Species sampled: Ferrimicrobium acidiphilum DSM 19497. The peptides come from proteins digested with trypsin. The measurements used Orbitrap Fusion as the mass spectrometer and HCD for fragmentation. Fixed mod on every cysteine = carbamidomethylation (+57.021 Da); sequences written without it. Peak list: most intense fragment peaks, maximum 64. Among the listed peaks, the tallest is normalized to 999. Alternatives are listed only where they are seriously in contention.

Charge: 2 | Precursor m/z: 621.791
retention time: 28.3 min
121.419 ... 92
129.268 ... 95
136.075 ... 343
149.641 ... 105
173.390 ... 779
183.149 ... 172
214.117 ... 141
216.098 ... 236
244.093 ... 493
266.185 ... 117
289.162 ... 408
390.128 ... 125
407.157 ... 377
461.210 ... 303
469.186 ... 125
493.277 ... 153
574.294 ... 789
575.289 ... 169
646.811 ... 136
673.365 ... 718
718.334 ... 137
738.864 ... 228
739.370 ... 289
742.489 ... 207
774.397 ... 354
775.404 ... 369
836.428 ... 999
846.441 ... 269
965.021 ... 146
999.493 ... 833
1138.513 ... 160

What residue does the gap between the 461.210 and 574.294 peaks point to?
Gap 113.084: leucine or isoleucine (L/I), residue mass 113.084.

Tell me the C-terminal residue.
R = arginine.

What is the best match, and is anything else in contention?
NEYYVLGDNR
Estimated confidence: 0.99

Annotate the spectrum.
836.428	y7
999.493	y8
574.294	y5
673.365	y6
244.093	b2
289.162	y2
407.157	b3
136.075	immonium Y
461.210	y4
216.098	a2
390.128	b3-NH3

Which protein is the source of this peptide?
Signal peptidase I (sipT, A0A0D8FXK4), residues 152 to 161.

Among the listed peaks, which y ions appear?
y2, y4, y5, y6, y7 and y8.